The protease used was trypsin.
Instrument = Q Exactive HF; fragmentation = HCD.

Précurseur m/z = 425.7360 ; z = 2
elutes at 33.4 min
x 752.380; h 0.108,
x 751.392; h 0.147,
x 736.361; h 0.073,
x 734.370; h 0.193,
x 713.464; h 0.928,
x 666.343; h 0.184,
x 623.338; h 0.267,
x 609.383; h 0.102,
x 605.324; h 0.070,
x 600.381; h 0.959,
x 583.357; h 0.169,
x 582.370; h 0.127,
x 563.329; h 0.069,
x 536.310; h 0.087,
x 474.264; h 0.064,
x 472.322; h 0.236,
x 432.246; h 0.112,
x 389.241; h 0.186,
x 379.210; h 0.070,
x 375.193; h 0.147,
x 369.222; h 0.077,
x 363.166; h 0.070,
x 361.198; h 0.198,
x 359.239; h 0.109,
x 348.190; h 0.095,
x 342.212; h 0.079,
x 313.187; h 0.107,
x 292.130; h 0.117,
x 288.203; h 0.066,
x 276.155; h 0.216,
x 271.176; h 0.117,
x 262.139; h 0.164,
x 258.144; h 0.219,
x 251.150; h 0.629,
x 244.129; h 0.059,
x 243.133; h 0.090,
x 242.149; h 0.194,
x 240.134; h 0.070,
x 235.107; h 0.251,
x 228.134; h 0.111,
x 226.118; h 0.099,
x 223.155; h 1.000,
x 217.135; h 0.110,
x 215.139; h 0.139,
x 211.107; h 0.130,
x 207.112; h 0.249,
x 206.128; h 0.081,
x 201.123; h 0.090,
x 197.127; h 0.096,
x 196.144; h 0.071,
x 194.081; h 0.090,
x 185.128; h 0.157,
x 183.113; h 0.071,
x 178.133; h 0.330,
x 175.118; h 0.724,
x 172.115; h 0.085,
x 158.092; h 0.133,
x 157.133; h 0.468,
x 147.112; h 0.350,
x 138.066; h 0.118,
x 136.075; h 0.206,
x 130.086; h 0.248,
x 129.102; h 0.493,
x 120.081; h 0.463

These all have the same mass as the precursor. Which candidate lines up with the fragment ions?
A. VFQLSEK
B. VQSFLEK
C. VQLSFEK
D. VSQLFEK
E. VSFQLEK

Pick B, VQSFLEK.

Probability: 0.99
Fragment ions:
129.102: y1-H2O+
120.081: immonium F
147.112: y1+
623.338: y5+
130.086: y1-NH3+
258.144: y2-H2O+
276.155: y2+
734.370: y6-NH3+
389.241: y3+
751.392: y6+
211.107: b2-NH3+
228.134: b2+
348.190: internal SFL
536.310: y4+
605.324: y5-H2O+
363.166: internal QSF